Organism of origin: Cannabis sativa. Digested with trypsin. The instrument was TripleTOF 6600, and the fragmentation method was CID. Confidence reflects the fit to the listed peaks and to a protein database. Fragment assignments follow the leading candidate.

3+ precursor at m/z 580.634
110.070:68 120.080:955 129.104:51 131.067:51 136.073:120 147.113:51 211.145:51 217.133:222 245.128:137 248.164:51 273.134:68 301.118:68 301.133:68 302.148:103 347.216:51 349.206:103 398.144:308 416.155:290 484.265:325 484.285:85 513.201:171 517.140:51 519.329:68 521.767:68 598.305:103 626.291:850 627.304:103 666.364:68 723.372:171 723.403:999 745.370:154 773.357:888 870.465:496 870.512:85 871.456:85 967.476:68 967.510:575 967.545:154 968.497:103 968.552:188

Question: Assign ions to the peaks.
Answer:
* 110.07 = imm H
* 120.08 = imm F
* 136.07 = imm Y
* 147.11 = y_1
* 211.15 = int. PL
* 217.13 = int. FP-CO
* 245.13 = int. FP
* 248.16 = y_2
* 273.13 = a_2
* 301.13 = b_2
* 302.15 = int. PFG
* 349.21 = y_3
* 398.14 = b_3-H2O
* 416.16 = b_3
* 484.27 = y_9^2
* 513.20 = b_4
* 626.29 = b_5
* 723.40 = y_7
* 745.37 = a_6
* 773.36 = b_6
* 870.47 = y_8
* 967.51 = y_9

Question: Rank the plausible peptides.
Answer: HYDPLFPFGFGLTTK
Match confidence: secure, 99%

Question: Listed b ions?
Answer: b2, b3, b4, b5 and b6.

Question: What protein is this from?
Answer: beta-glucosidase (F8388_020589, A0A7J6EPH7), residues 619 to 633; the same sequence is also encoded elsewhere (other genes: 3).

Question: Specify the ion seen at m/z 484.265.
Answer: mz=484.265; ion=y_9^2; description=the last 9 residues (PFGFGLTTK), charge 2+